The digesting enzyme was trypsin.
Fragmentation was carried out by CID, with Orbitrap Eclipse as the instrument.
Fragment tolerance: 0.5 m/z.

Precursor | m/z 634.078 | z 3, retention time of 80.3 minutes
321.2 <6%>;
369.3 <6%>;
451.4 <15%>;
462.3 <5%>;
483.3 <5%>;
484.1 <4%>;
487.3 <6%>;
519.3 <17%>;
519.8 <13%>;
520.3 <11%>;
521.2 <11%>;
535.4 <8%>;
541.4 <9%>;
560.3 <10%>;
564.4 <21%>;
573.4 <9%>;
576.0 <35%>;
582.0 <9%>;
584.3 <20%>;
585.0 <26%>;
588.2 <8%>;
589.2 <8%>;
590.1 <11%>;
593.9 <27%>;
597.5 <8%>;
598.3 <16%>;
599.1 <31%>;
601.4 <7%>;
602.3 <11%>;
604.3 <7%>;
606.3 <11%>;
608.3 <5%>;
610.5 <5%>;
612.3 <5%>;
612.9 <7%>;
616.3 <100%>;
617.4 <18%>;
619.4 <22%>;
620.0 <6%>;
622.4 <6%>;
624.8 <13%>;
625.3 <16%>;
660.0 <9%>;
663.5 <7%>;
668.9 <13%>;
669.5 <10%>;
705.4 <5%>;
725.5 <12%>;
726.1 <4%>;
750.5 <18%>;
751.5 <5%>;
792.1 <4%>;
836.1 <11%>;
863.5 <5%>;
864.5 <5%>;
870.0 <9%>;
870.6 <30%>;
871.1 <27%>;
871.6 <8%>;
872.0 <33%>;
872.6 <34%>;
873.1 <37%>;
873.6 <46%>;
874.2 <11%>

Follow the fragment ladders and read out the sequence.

The uncharged mass of the precursor at m/z 634.078 (3+) is 1899.212 Da.

y ladder, starting at 19.018 for water plus a proton, read from the C-terminus:
y1 451.4: +432.4 = K(+304.21)
y2 564.4: +113.0 = L/I
y3 663.5: +99.1 = V
y4 750.5: +87.0 = S
y5 863.5: +113.0 = L/I
Remaining mass between the last y ion and MH+: 1036.7 = a gap of unknown composition

Reading, N- to C-terminus: [1036.7 Da]LSVLK[TMTpro] (unresolved stretches are given as masses). Any L could be I.

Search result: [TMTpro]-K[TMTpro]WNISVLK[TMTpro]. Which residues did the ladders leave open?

1036.7 Da is [TMTpro]-K[TMTpro]WN, whose residues add up to 1036.631.
Its calculated mass is 1899.213 Da, and the precursor gives 1899.212.

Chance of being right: 0.99
Annotation: [(451.4, "y1"), (519.3, "b3(2+)"), (564.4, "y2"), (576.0, "b4(2+)"), (619.4, "b5(2+)"), (663.5, "y3"), (668.9, "b6(2+)"), (725.5, "b7(2+)"), (750.5, "y4"), (751.5, "y4 13C"), (863.5, "y5")]